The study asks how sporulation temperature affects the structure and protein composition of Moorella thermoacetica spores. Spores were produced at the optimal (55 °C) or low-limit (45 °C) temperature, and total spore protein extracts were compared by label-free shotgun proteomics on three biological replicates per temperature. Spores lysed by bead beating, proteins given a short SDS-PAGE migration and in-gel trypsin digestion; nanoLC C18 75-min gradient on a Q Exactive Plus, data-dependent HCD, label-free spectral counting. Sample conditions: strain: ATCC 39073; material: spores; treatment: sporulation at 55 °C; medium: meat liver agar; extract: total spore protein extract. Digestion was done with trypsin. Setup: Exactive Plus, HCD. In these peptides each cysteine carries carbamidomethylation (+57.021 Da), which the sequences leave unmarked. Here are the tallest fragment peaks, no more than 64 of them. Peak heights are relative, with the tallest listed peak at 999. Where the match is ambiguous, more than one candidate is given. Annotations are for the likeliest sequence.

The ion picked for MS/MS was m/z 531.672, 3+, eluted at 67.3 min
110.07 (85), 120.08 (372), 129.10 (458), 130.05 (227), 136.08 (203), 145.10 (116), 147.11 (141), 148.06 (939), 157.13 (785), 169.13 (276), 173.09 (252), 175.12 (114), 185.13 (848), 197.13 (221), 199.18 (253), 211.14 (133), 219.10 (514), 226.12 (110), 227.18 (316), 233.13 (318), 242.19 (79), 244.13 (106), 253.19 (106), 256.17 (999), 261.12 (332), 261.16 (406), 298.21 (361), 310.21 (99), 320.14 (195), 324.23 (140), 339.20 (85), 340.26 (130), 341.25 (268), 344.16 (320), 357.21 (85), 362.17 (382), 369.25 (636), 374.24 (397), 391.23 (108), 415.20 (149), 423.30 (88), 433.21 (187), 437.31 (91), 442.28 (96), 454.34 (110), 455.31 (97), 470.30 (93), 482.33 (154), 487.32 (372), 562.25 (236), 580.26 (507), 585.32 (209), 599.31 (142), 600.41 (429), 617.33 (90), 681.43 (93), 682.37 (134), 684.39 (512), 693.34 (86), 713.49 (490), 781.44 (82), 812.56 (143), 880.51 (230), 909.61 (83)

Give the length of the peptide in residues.
14 residues in total.

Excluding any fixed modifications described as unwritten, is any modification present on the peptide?
No.

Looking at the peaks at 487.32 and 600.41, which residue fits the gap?
Gap 113.09: leucine or isoleucine (L/I), residue mass 113.08.

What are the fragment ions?
129.10 = y1-H2O | 147.11 = y1 | 242.19 = b2 | 244.13 = y2-NH3 | 261.16 = y2 | 310.21 = int. PVI | 340.26 = int. ILI | 357.21 = y3-NH3 | 374.24 = y3 | 391.23 = b7++ | 423.30 = int. PVIL | 455.31 = y8++ | 470.30 = b4 | 487.32 = y4 | 585.32 = b5 | 600.41 = y5 | 684.39 = b6 | 713.49 = y6 | 781.44 = b7 | 812.56 = y7 | 880.51 = b8 | 909.61 = y8

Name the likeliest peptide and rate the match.
LKEVDVPVILILNK
P(correct): 99%
Runners-up: -
Likely co-fragmented peptide: ALALLPYTAE [z=2] - 148.06 = y1 | 185.13 = b2 | 219.10 = y2 | 256.17 = b3 | 320.14 = y3 | 369.25 = b4 | 482.33 = b5 | 580.26 = y5 | 693.34 = y6